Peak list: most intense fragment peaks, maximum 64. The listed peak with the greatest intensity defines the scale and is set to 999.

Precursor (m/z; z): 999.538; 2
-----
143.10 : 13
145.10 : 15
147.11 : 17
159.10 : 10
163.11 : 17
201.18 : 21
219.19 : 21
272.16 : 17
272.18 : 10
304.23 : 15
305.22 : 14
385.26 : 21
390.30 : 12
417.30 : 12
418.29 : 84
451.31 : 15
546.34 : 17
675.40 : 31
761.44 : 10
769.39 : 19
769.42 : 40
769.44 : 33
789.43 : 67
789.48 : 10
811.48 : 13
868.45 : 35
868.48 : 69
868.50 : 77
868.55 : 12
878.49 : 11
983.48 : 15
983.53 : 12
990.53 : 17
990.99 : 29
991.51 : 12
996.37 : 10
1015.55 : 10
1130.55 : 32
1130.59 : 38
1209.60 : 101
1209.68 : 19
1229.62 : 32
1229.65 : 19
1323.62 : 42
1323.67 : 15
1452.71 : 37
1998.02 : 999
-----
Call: (itraq8)-LQENPEDVPTGELPR, 99%
Modifications: an iTRAQ 8-plex tag on the N-terminus | Share of listed intensity explained: 26% | Residues whose order the peaks leave open: P5-E6, P9-E12, L13-R15
Fragment assignments:
385.26,y3
769.42,y7
868.48,y8
983.53,y9
1209.60,y11
1323.67,y12
1452.71,y13
418.29,b1
675.40,b3
789.43,b4
1015.55,b6
1130.55,b7
1229.62,b8
390.30,a1
990.53,precursor-H2O^2

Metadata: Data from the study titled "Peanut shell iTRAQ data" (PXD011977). Species of origin: Arachis hypogaea. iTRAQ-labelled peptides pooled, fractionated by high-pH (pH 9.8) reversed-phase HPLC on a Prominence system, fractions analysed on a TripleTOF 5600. The sample: run type: fraction series; material: shell; extract: high-pH reversed-phase peptide fraction; itraq channels: mixed treatment conditions. Protease: trypsin. Instrument of acquisition: TripleTOF 5600.